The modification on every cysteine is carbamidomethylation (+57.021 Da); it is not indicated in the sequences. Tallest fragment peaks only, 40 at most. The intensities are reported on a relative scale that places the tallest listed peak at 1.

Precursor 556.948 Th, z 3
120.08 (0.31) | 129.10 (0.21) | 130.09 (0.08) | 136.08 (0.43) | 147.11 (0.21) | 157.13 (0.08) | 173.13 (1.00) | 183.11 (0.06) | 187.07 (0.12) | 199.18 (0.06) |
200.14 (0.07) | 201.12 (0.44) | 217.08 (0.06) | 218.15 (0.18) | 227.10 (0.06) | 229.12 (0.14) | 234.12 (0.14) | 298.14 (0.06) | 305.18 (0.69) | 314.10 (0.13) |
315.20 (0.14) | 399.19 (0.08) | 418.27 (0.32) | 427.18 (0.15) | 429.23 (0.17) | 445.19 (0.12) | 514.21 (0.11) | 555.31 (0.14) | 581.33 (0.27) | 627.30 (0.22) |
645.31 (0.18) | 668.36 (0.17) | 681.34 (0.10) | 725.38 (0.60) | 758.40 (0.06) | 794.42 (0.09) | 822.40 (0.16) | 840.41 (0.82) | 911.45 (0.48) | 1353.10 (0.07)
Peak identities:
mz,ion
147.11,y1 +K
218.15,y2 +A
305.18,y3 +S
418.27,y4 +I
581.33,y5 +Y
668.36,y6 +S
725.38,y7 +G
840.41,y8 +D
911.45,y9 +A
201.12,b2 +SL
429.23,b4 +LD
645.31,b6 +SE
129.10,y1-H2O
130.09,y1-NH3
200.14,y2-H2O
822.40,y8-H2O
183.11,b2-H2O
627.30,b6-H2O
173.13,a2
187.07,AD internal
217.08,SE internal
229.12,LD internal
445.19,LDSE internal
136.08,immonium Y
Putative peptide: SLLDSELADGSYISAK, confident
Mods: none
Theoretical neutral mass: 1667.8254 Da
Intensity explained: 80%
Order not fixed by the main ion series: S1-L2, L3-D4, S5-E6

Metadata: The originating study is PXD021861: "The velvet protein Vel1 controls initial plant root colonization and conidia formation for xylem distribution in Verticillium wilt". Biological source: Verticillium dahliae JR2. Sample conditions: strain: JR2; material: mycelium; medium: potato dextrose medium; time: 72 h growth; extract: GFP-Trap affinity pull-down. Proteins were digested with trypsin. What were the spectra measured on? Q Exactive HF. Note that fragments of known charge are reported as if singly charged.